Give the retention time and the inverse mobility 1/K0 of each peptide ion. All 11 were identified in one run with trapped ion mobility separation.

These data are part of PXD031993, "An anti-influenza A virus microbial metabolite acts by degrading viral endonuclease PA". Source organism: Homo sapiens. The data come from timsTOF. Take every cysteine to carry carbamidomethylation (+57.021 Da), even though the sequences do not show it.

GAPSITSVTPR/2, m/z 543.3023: 29.1 min, 1/K0 0.892
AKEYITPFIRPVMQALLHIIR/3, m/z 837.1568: 88.2 min, 1/K0 0.984
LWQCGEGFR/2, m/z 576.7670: 35.8 min, 1/K0 0.891
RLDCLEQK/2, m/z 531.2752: 10.9 min, 1/K0 0.880
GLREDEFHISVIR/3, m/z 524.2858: 44.1 min, 1/K0 0.829
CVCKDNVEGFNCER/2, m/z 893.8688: 17.1 min, 1/K0 1.079
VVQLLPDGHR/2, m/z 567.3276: 29.1 min, 1/K0 0.902
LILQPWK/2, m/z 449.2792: 52.8 min, 1/K0 0.787
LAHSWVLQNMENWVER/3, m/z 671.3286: 72.3 min, 1/K0 0.882
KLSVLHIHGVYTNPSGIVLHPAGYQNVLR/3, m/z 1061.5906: 55.6 min, 1/K0 1.147
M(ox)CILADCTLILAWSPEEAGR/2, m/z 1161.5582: 83.2 min, 1/K0 1.275